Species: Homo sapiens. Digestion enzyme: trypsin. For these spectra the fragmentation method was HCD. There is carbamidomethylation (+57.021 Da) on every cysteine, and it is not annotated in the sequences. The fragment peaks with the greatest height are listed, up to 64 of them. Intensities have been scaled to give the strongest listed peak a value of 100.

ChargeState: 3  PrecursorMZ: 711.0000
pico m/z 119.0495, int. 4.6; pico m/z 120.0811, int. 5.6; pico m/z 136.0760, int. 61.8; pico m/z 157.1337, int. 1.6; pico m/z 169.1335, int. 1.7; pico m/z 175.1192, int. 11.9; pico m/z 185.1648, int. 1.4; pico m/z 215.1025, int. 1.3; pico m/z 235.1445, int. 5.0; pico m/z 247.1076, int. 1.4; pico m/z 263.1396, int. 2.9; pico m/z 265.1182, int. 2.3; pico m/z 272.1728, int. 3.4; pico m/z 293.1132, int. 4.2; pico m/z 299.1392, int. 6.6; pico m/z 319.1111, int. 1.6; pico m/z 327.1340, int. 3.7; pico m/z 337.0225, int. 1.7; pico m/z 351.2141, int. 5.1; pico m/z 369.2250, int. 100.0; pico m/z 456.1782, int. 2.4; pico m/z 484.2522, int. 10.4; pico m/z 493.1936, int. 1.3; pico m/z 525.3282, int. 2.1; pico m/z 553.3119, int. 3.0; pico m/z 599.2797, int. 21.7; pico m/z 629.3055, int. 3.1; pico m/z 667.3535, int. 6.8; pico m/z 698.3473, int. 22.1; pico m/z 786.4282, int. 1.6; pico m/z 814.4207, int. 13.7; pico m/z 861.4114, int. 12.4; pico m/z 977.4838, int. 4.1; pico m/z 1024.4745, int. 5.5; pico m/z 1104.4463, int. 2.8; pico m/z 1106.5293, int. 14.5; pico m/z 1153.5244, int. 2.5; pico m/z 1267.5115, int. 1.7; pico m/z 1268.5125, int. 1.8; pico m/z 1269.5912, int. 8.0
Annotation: y1 at 175.1192, y2 at 272.1728, y3 at 369.2250, y4 at 484.2522, y5 at 599.2797, y6 at 698.3473, y7 at 861.4114, y8 at 1024.4745, y9 at 1153.5244, y3-H2O at 351.2141, VD internal at 215.1025, YV-CO internal at 235.1445, YV internal at 263.1396, YE-CO internal at 265.1182, YE internal at 293.1132, YY-CO internal at 299.1392, YY internal at 327.1340, YEY internal at 456.1782, YVDD internal at 493.1936, Imm-F at 120.0811, Imm-Y at 136.0760
Top hit: (ac)-RALGNNFYEYYVDDPPR
Match confidence: 99%
Calculated mass: 2129.9807 Da
Precursor mass error: -1.2 ppm
Share of listed intensity explained: 79%
Bond coverage: 9 of 16
From protein: GTP cyclohydrolase 1 feedback regulatory protein (GCHFR, P30047)
Location: 38-54
Precursor neutral mass: 2129.978 Da